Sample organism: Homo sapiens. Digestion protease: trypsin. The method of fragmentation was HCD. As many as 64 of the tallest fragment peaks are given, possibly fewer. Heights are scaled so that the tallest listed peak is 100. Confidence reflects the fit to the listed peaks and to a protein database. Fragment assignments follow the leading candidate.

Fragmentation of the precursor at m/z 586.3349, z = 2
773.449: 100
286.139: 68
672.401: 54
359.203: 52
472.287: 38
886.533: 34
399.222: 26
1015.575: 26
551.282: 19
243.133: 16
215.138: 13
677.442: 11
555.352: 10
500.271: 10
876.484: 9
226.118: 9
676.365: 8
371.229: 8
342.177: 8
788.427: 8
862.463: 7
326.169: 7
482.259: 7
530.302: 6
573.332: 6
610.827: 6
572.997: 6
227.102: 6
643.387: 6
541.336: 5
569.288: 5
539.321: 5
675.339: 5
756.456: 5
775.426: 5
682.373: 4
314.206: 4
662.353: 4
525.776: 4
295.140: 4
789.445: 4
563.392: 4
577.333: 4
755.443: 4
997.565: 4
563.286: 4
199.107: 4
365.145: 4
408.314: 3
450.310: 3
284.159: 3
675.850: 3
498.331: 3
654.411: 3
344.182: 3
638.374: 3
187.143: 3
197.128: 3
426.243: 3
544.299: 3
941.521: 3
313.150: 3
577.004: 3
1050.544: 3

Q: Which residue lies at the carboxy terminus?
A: Arginine, i.e. R.

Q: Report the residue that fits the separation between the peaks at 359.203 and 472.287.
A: The gap comes to 113.084. The residue that fits is leucine or isoleucine (L/I), residue mass 113.084.

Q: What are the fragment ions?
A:
359.203	y3 +PSR
472.287	y4 +L
672.401	y6 +SL
773.449	y7 +T
886.533	y8 +I
1015.575	y9 +E
286.139	b2 +[Carbamyl]-IE
399.222	b3 +I
500.271	b4 +T
342.177	y3-NH3
755.443	y7-H2O
482.259	b4-H2O
569.288	b5-H2O
682.373	b6-H2O
371.229	a3
577.333	precursor-H2O++
187.143	internal IT-CO
197.128	internal IT-H2O
215.138	internal IT
243.133	internal EI
314.206	internal SLL
326.169	internal EIT-H2O
344.182	internal EIT

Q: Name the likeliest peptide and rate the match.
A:
1. [Carbamyl]-IEITSLLPSR | 99%

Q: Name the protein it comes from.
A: Nucleoporin Nup43 (NUP43, Q8NFH3), residues 340 to 349.

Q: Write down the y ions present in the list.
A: y3, y4, y6, y7, y8 and y9.

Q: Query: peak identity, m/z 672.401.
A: m/z: 672.401 | Ion: y6 | Description: the last 6 residues (SLLPSR), charge 1+

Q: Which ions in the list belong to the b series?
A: b2, b3 and b4.